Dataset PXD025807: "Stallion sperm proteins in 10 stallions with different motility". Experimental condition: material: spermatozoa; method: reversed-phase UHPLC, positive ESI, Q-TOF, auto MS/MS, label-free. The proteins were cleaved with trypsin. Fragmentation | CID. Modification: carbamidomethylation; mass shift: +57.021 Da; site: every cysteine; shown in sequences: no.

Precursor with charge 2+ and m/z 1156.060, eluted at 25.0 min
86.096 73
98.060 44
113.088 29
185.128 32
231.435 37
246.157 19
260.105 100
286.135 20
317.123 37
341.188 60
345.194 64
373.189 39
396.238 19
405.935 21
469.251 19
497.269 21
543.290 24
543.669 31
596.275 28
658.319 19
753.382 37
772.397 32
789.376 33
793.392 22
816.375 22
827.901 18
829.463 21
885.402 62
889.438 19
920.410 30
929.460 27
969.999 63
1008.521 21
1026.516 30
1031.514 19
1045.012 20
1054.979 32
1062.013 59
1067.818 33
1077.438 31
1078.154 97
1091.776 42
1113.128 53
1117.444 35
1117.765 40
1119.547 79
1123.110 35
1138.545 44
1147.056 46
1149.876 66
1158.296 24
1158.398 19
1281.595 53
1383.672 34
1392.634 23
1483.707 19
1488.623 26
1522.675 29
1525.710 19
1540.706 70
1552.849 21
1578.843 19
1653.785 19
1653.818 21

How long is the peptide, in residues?
Its length is 22 residues.

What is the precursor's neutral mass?
Using (m/z − 1.00728) × 2, the mass is 2310.105 Da.

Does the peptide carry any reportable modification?
No reportable modification.

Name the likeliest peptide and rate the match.
  GMAIGIDLGTTYSCVGVFQHGK (confidence 99%)

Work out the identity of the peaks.
86.096 = imm(L/I), 260.105 = b3, 286.135 = int GID, 341.188 = y3, 345.194 = a4, 373.189 = b4, 469.251 = y4, 543.290 = b6, 658.319 = b7, 753.382 = b8-H2O, 772.397 = y7, 929.460 = b10, 1026.516 = y19++, 1031.514 = y9, 1062.013 = y20++, 1147.056 = parent-H2O++, 1281.595 = y11, 1483.707 = y13, 1522.675 = y14-H2O, 1540.706 = y14, 1653.818 = y15

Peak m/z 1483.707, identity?
At m/z 1483.707: y13, corresponding to the last 13 residues (TTYSCVGVFQHGK), charge 1+.